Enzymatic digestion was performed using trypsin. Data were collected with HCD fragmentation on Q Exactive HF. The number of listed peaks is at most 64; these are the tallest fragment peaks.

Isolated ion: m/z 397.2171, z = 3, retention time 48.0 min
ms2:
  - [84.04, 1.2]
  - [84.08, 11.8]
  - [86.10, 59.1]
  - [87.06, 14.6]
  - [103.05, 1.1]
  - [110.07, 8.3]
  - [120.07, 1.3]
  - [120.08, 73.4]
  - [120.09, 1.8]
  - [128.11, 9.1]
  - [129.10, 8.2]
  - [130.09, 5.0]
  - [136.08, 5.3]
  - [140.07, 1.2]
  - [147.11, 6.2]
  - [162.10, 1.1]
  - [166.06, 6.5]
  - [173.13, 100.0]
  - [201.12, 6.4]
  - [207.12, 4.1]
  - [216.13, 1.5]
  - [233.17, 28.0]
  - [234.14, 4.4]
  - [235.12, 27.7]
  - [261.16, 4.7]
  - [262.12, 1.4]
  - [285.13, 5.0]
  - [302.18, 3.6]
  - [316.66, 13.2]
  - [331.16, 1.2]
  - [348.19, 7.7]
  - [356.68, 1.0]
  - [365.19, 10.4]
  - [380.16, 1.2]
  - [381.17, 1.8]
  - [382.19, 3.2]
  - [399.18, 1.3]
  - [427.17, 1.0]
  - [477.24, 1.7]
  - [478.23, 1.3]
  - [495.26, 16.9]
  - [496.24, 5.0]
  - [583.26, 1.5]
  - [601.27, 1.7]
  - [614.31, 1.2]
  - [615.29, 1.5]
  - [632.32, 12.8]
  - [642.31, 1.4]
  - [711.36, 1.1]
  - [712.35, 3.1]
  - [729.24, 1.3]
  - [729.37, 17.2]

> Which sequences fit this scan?
SLFLPHFNSK
Reliability: 0.99

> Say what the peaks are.
immonium K-NH3 (84.08) | immonium L/I (86.10) | immonium N (87.06) | immonium H (110.07) | immonium F (120.08) | y1-H2O (129.10) | y1-NH3 (130.09) | y1 (147.11) | a2 (173.13) | b2 (201.12) | int PH-CO (207.12) | y2-H2O (216.13) | int LF-CO (233.17) | y2 (234.14) | int PH (235.12) | int LF (261.16) | int FN (262.12) | int HF (285.13) | y5²⁺ (316.66) | y3-NH3 (331.16) | b3 (348.19) | y6-NH3²⁺ (356.68) | y6²⁺ (365.19) | int PHF (382.19) | int HFN (399.18) | y4-H2O (477.24) | y4-NH3 (478.23) | y4 (495.26) | y5-H2O (614.31) | y5-NH3 (615.29) | y5 (632.32) | y6-H2O (711.36) | y6-NH3 (712.35) | y6 (729.37)